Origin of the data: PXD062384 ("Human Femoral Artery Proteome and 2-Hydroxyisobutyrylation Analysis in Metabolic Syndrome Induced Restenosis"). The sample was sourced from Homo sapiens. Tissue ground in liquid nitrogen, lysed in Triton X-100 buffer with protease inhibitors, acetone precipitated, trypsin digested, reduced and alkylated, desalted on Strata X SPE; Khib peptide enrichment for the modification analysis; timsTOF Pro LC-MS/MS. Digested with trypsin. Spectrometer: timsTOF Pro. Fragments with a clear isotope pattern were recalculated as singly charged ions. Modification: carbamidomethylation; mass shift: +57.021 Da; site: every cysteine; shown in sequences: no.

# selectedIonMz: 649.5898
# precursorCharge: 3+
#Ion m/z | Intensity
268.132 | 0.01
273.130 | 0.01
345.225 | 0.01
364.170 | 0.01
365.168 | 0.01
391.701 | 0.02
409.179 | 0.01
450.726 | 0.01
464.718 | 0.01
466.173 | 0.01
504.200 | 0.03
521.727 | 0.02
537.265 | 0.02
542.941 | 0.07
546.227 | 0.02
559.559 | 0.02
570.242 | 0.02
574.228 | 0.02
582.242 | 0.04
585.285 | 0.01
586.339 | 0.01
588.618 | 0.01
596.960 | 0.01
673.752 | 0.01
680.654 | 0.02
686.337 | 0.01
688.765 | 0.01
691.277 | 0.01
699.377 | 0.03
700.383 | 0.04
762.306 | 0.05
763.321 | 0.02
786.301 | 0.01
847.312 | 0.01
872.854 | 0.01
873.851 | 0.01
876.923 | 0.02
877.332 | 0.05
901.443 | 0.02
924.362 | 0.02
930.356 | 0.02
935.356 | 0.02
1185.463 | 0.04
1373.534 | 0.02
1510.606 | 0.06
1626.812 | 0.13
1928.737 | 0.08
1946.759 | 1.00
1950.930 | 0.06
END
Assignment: SDAYHPDHFN[Deamidated]CTHCGK
ID confidence: good
Elemental formula: C81H111N25O28S2; Theoretical neutral mass: 1945.7472 Da; Precursor error: +0.2 ppm; Matched intensity: 60%; Backbone bonds with an ion: 8 of 15; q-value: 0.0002; Protein: LIM and senescent cell antigen-like-containing domain protein 2 (LIMS2, Q7Z4I7); Residues: 156-171; Measured neutral mass: 1945.748 Da
Fragment annotation:
y3 364.170
b5 574.228
y14(3+) 582.242
y6 762.306
b7 786.301
y14(2+) 872.854
y7 877.332
y15(2+) 930.356
b10 1185.463
y11 1373.534
y12 1510.606
p 1946.759